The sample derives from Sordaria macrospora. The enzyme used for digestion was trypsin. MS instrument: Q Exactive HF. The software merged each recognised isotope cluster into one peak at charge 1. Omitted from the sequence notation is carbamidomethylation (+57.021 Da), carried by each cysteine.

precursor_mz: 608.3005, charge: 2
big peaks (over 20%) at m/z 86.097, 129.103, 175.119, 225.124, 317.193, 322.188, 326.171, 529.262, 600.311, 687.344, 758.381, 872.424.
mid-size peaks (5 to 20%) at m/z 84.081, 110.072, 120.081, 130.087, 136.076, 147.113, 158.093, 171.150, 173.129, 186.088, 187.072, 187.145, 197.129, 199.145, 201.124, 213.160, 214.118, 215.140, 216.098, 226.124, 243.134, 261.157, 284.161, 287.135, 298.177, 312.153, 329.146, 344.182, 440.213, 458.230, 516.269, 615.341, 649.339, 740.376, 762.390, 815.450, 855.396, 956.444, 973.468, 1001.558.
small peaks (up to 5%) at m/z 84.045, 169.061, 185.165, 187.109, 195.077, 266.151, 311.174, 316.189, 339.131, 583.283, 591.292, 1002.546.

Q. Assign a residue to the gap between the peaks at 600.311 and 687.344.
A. Subtraction gives 87.033, which matches the residue mass of serine (S) (87.032).

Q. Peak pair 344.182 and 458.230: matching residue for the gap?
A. The observed gap, 114.048, agrees with the residue mass of asparagine (N), 114.043.

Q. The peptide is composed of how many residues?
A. It has 12 residues.

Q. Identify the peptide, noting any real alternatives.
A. [+42.0106]-SLTNASPADAAR, 99%

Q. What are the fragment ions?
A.
- imm. L/I, 86.097
- y1-NH3, 158.093
- y1, 175.119
- internal NA, 186.088
- internal AD, 187.072
- a2, 215.140
- internal TN, 216.098
- b2-H2O, 225.124
- b2, 243.134
- internal TNA, 287.135
- a3, 316.189
- y3, 317.193
- b3-H2O, 326.171
- internal ADAA, 329.146
- b3, 344.182
- b4-H2O, 440.213
- b4, 458.230
- b5, 529.262
- y6-NH3, 583.283
- y6, 600.311
- y7, 687.344
- y8-H2O, 740.376
- y8, 758.381
- y9-NH3, 855.396
- y9, 872.424
- y10-NH3, 956.444
- y10, 973.468

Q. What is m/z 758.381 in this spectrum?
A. It is y8 at m/z 758.381: the last 8 residues (ASPADAAR), charge 1+.

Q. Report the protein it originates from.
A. glutamate-5-semialdehyde dehydrogenase (SMACR_08386, A0A8S8ZL34), residues 2 to 13.

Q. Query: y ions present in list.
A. y1, y3, y6, y7, y8, y9 and y10.

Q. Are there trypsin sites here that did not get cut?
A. No site was missed.